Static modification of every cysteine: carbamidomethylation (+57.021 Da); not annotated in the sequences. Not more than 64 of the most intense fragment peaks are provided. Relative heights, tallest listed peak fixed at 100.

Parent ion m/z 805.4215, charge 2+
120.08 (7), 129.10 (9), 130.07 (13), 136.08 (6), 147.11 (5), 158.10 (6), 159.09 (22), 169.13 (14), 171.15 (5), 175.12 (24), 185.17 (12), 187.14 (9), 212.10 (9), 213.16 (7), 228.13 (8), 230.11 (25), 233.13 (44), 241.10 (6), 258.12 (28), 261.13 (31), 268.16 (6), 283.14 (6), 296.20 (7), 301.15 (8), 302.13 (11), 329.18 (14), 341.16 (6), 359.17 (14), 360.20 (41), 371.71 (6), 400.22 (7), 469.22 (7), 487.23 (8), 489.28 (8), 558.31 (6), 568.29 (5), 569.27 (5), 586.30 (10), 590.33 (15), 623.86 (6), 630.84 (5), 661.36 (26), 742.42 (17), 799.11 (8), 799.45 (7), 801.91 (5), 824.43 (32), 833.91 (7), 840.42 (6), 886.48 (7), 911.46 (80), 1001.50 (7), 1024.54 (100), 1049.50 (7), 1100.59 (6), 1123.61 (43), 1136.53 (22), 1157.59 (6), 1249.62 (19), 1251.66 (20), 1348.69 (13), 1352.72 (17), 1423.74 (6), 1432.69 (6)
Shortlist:
* WATQVLSYATSAGVR (prob. 0.99)
Monoisotopic mass: 1608.8260 Da; Intensity explained: 57%; Cleavages seen: 11 of 14; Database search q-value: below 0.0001; Protein: RAMA domain-containing protein (FRAAL0261, Q0RU07); Protein positions: 118-132; Organism: Frankia alni; Precursor neutral mass: 1608.828 Da
Ion assignments: 175.12: y1, 489.28: y5, 590.33: y6, 661.36: y7, 824.43: y8, 911.46: y9, 1024.54: y10, 1123.61: y11, 1251.66: y12, 1352.72: y13, 1423.74: y14, 258.12: b2, 359.17: b3, 487.23: b4, 586.30: b5, 341.16: b3-H2O, 469.22: b4-H2O, 568.29: b5-H2O, 569.27: b5-NH3, 185.17: internal VL-CO, 213.16: internal VL, 228.13: internal QV, 283.14: internal ATQ-H2O, 301.15: internal ATQ, 329.18: internal TQV, 400.22: internal ATQV, 136.08: immonium Y, 159.09: immonium W

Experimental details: The sample analysed here came from Frankia alni ACN14a. Recorded for this sample: strain: ACN14a. The sample was digested using trypsin. The mass spectrometer used for acquisition was Q Exactive.